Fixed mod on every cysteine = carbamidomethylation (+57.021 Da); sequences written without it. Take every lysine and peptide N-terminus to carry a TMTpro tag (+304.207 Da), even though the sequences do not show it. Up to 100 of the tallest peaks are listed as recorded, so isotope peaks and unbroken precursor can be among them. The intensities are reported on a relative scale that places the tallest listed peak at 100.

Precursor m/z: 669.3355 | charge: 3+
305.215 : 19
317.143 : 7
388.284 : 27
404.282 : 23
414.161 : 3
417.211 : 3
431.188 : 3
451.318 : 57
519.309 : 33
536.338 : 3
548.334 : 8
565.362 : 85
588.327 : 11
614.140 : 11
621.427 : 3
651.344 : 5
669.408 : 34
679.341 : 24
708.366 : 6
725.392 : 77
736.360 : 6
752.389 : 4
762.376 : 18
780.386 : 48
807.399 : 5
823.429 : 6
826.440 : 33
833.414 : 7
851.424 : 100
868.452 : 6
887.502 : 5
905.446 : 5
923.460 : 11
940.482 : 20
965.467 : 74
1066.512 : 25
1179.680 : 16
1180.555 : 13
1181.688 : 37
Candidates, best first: {"VDCTANTNTCNK": 0.99}
PTMs: only the fixed ones; Formula: C68[13C]14H138N20[15N]4O29S2; Calculated monoisotopic mass: 2004.9854 Da; Precursor error: -0.4 ppm; Explained intensity: 80%; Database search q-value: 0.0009; Precursor neutral mass: 2004.985 Da; Residues whose order the peaks leave open: none
Peak identities: 451.318 y1 | 565.362 y2 | 725.392 y3 | 826.440 y4 | 940.482 y5 | 404.282 b1 | 519.309 b2 | 679.341 b3 | 780.386 b4 | 851.424 b5 | 965.467 b6 | 1066.512 b7 | 1180.555 b8 | 548.334 y2-NH3 | 708.366 y3-NH3 | 923.460 y5-NH3 | 762.376 b4-H2O | 833.414 b5-H2O | 651.344 a3 | 752.389 a4 | 823.429 a5 | 317.143 int. TNT | 431.188 int. NTNT | 305.215 whole tag

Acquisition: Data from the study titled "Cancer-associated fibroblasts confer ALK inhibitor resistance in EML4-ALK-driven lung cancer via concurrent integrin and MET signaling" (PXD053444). Sample source (organism): Homo sapiens. The sample: run type: fraction series; extract: whole proteome (no phospho-enrichment); tmt channels: vehicle (DMSO) or ALK inhibitor (AL1), monoculture or coculture with fibroblasts, 4 replicates each; fraction: 12. Proteolysis was carried out with trypsin. MS used: Q Exactive.